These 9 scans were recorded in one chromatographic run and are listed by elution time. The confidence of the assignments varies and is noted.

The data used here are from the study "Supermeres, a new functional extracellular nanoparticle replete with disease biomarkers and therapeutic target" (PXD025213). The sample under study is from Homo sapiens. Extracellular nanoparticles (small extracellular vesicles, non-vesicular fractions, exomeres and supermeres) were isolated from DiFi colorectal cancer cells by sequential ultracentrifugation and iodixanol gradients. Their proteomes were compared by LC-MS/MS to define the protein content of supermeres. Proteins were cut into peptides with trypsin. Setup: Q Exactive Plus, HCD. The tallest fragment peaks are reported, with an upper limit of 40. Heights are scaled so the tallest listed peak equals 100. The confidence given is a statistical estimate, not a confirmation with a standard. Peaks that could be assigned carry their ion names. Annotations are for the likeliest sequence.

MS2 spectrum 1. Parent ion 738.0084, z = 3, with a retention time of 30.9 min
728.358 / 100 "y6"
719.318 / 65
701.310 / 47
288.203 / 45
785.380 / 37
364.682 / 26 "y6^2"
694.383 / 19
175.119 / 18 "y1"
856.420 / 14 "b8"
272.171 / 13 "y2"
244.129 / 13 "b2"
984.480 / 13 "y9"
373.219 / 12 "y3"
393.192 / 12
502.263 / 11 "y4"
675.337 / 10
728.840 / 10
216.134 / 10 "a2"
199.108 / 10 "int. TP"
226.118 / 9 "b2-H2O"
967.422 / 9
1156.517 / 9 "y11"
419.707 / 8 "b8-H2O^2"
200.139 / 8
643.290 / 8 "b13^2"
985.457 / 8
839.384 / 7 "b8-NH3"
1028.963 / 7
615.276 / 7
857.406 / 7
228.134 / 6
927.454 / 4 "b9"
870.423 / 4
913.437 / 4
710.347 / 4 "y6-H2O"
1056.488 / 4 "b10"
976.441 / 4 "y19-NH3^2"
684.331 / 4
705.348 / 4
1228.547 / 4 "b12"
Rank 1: [+57.0215]-VSQGSKDPAEGDGAQPEETPR - 0.65; else VSQGSKDPAE[+57.0215]GDGAQPEETPR - 0.05

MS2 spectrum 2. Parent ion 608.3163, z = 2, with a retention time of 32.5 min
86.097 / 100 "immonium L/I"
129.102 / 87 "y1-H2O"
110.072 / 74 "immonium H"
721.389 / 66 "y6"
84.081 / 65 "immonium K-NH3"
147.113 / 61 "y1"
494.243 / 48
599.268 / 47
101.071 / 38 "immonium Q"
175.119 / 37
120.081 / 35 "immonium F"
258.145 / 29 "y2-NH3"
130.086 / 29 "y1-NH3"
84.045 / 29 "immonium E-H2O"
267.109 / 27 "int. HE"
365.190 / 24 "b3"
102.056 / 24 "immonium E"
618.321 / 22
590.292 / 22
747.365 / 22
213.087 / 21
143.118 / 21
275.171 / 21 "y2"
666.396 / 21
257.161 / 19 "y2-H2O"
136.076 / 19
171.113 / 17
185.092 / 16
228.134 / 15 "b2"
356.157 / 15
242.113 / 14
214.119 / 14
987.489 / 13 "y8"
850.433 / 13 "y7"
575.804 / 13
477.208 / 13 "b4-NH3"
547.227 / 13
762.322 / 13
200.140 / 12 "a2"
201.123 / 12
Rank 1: INHEPTTFQK as its M+1 isotope - 0.99
PTMs: none; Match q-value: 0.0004; Order taken from the database: I1-N2, P5-F8

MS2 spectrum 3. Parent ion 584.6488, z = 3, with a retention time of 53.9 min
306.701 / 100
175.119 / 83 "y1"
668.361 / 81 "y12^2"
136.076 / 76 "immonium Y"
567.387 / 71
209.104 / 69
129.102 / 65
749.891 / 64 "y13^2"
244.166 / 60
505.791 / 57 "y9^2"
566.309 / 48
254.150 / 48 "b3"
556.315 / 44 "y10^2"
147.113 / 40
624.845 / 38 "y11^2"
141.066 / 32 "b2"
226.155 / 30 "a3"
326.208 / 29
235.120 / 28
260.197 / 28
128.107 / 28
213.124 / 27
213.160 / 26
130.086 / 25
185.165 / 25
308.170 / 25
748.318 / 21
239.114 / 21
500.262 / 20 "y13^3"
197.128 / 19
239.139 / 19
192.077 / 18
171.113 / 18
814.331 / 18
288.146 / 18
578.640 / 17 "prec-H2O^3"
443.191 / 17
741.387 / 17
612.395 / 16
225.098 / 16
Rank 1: [+26.0157]-GGIYSHTPVSLGRPER - 0.35

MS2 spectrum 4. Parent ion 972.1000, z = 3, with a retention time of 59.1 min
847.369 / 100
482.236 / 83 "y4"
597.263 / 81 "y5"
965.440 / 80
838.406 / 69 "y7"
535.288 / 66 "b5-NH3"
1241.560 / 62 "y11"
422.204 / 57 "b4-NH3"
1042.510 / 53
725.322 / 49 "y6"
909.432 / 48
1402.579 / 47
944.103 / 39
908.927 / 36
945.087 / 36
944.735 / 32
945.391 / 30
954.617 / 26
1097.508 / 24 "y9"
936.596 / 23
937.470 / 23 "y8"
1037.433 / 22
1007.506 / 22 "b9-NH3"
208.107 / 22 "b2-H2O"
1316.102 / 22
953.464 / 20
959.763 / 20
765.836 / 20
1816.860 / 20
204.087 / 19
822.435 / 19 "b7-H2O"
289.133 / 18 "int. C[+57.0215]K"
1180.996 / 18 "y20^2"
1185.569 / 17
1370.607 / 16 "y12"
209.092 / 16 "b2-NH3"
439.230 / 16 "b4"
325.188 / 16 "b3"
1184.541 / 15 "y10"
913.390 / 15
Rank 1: QPVNLC[+57.0215]KPSPC[+57.0215]M[+15.9949]NEGSC[+57.0215]VLQN[+0.9840]GSYR as its M+2 isotope - 0.85
PTMs: carbamidomethylation on C6, carbamidomethylation on C11, oxidation on M12, carbamidomethylation on C17 and deamidation on N21; Order taken from the database: Q1-V3, C6-N13, G22-R25

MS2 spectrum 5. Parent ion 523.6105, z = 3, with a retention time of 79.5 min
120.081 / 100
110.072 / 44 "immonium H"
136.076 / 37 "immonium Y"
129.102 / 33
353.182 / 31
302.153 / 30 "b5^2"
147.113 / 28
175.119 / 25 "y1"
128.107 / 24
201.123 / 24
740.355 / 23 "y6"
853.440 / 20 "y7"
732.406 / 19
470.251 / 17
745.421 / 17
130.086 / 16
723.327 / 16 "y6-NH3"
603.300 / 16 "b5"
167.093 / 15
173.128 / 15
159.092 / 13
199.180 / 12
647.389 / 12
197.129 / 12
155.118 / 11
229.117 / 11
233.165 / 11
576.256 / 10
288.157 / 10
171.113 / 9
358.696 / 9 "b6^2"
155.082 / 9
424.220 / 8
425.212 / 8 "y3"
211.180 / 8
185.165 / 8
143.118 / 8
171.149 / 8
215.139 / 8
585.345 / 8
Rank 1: HTLGH[+57.0215]LLSLDSYR - 0.15; else H[+57.0215]TLGHLLSLDSYR - 0.10; else [+57.0215]-HTLGHLLSLDSYR - 0.10

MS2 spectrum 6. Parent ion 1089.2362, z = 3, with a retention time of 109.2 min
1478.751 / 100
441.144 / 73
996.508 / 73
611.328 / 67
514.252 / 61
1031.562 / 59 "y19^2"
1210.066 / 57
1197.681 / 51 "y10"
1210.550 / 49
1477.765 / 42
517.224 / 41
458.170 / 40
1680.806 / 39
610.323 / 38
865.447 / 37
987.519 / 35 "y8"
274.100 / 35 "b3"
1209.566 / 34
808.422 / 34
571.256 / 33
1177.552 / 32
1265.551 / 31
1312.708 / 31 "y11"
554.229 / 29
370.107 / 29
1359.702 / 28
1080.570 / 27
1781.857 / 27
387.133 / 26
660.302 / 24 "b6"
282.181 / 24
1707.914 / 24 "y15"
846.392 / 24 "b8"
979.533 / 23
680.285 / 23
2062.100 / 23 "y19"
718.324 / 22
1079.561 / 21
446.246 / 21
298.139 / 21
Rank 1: TGDIC[+57.0215]ISVGAEVPGTVGPQLDPIQLSIFSHR as its M+2 isotope - 0.90
PTMs: carbamidomethylation on C5; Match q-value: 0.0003; Order taken from the database: T1-D3, I4-I6, S7-V8, G9-V12, P13-V16, G17-L20, P22-I23, Q24-R31

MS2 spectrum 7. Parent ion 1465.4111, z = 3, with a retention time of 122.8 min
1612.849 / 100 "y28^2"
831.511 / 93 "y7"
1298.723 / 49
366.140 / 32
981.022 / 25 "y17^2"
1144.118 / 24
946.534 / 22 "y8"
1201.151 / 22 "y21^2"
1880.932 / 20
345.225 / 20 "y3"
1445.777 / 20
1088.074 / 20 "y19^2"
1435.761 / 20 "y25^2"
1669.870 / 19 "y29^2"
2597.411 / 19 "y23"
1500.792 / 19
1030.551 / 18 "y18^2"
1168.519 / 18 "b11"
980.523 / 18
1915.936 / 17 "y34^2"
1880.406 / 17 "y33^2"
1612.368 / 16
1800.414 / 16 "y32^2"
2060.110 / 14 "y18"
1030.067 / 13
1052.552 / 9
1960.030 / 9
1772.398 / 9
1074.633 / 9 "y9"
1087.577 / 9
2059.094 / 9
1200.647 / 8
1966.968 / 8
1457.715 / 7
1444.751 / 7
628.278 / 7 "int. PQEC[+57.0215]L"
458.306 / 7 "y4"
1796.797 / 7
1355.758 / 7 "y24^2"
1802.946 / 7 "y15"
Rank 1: LALYTAC[+57.0215]GGM[+15.9949]NPQEC[+57.0215]LPVILDVGTEN[+0.9840]EELLKDPLYIGLR as its M+2 isotope - 0.50; else LALYTAC[+57.0215]GGM[+15.9949]NPQ[+0.9840]EC[+57.0215]LPVILDVGTENEELLKDPLYIGLR as its M+2 isotope - 0.35

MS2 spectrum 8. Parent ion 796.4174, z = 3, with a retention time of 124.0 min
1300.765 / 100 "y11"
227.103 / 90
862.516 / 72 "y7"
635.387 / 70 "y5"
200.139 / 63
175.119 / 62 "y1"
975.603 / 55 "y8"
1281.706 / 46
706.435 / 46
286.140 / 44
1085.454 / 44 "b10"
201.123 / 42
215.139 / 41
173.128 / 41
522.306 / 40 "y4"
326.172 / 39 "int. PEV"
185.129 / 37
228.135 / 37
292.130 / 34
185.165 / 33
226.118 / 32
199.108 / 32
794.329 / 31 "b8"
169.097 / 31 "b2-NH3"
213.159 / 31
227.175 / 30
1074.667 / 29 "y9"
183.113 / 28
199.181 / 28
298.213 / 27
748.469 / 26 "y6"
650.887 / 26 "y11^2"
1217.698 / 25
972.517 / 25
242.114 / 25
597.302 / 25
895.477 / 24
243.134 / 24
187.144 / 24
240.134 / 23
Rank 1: GKTM[+15.9949]ADSSYQPEVLNILSFLR as its M+2 isotope - 0.90
PTMs: oxidation on M4; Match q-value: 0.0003; Order taken from the database: G1-S8, Y9-Q10, P11-E12, S18-L20

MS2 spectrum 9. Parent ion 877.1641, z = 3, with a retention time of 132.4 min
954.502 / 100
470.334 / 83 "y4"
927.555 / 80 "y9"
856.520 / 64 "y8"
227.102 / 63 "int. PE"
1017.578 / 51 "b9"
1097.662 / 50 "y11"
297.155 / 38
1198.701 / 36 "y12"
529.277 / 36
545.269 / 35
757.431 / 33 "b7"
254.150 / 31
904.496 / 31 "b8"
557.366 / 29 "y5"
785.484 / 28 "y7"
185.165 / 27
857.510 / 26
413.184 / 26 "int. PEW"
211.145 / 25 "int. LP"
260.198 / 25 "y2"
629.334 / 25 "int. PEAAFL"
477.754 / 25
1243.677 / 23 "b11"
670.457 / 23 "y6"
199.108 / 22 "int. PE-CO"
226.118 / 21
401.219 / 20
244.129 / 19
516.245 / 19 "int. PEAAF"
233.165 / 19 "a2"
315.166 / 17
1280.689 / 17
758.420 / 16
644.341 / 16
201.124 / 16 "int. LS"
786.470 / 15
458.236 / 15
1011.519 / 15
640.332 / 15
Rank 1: IFKPEAAFLPEWTGIAADLSPLLK as its M+2 isotope - 0.99
PTMs: none; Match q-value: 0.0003; Order taken from the database: I1-A7, P10-E11, G14-I15, P21-L22, L23-K24